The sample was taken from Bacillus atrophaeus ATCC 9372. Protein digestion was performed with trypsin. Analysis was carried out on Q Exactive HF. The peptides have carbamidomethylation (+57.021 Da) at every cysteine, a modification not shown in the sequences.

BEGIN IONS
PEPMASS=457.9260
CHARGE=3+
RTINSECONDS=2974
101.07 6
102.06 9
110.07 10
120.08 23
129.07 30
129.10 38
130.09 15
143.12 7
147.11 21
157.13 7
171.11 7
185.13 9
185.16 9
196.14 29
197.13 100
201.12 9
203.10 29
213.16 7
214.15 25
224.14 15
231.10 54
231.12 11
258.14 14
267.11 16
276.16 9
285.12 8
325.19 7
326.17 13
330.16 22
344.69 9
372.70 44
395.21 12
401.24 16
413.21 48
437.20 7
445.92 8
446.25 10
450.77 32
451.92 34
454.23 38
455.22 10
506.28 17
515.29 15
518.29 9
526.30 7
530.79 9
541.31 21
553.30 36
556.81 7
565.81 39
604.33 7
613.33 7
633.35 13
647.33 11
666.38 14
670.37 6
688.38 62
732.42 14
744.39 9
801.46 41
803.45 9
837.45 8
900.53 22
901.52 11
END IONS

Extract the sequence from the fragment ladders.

The precursor at m/z 457.9260 with charge 3+ has a neutral mass of 1370.756 Da.

y series | from C-terminus | start H2O + H+ (19.018):
y1 147.11: +128.09 = K
y2 276.16: +129.05 = E
y3 413.21: +137.05 = H
y4 541.31: +128.10 = K
y5 688.38: +147.07 = F
y6 801.46: +113.08 = L/I
y7 900.53: +99.07 = V
MH+ minus the last y ion: 471.23 = an open gap

These steps get as far as {471.23}VLFKHEK, leaving the gaps open. L = Leu or Ile.

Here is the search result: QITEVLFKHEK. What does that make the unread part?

471.23 Da is QITE, whose residues add up to 471.233.
Total: 1370.756 Da calculated, 1370.756 Da from the precursor.

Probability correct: 99%
Interpreted peaks: a1+ 101.07, immonium E 102.06, immonium H 110.07, immonium F 120.08, y1-H2O+ 129.10, y1-NH3+ 130.09, y1+ 147.11, int. VL-CO 185.16, int. TE-CO 203.10, int. VL 213.16, a2+ 214.15, b2-H2O+ 224.14, int. TE 231.10, y2-H2O+ 258.14, int. HE 267.11, y2+ 276.16, b3-H2O+ 325.19, b3-NH3+ 326.17, int. TEV 330.16, y5++ 344.69, y3-H2O+ 395.21, y6++ 401.24, y3+ 413.21, y7++ 450.77, p-H2O+++ 451.92, b4-H2O+ 454.23, y8-H2O++ 506.28, y8++ 515.29, y4+ 541.31, b5-H2O+ 553.30, y9-H2O++ 556.81, y9++ 565.81, b10-H2O++ 604.33, b10++ 613.33, b6-H2O+ 666.38, y5-H2O+ 670.37, y5+ 688.38, y6+ 801.46, y7+ 900.53